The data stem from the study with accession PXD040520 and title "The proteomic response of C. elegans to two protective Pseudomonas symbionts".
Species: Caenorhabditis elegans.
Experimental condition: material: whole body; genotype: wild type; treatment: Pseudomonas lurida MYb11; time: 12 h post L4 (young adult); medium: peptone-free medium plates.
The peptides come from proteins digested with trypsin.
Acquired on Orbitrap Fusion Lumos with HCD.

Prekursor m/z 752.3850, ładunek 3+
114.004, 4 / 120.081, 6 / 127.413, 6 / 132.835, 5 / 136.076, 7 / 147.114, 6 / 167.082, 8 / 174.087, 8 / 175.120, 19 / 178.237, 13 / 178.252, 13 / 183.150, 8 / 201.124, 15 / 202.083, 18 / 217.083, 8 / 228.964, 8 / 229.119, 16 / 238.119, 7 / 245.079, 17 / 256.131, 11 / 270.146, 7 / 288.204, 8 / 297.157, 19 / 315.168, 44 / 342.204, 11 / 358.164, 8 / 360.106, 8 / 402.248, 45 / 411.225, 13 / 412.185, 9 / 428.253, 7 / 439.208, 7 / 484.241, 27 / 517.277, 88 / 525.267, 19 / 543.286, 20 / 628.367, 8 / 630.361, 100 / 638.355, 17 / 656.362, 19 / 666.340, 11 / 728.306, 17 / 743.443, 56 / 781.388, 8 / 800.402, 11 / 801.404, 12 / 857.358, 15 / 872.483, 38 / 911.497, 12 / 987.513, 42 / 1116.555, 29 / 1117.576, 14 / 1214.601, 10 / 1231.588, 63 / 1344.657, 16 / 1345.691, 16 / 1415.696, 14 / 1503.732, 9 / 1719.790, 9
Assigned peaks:
ion	m/z
y5	630.361
y4	517.277
y10	1231.588
y6	743.443
y3	402.248
b3	315.168
y8	987.513
y7	872.483
y9	1116.555
int(PSALD)	484.241
b5	543.286
b3-H2O	297.157
y1	175.120
b6	656.362
b5-H2O	525.267
b2	202.083
int(DE)	245.079
b6-H2O	638.355
int(LD)	229.119
y11	1344.657
int(SI)	201.124
y12	1415.696
b4-NH3	411.225
b9	911.497
int(PSA)	256.131
y14(2+)	800.402
int(ILD)	342.204
y2	288.204
int(DE-CO)	217.083
a6	628.367
int(DED)	360.106
int(LDE)	358.164
a2	174.087
int(PSA-H2O)	238.119
b4	428.253
Best match: NSILDLPSALDEDELIDNIR (almost certain, 99%)
Modified residues: none
Backbone bonds with an ion: 17 of 19
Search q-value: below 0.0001
Protein: Nicalin (nra-2, A5JYX8)
Protein positions: 398-417
Protein's organism: Caenorhabditis elegans
Precursor neutral mass: 2254.133 Da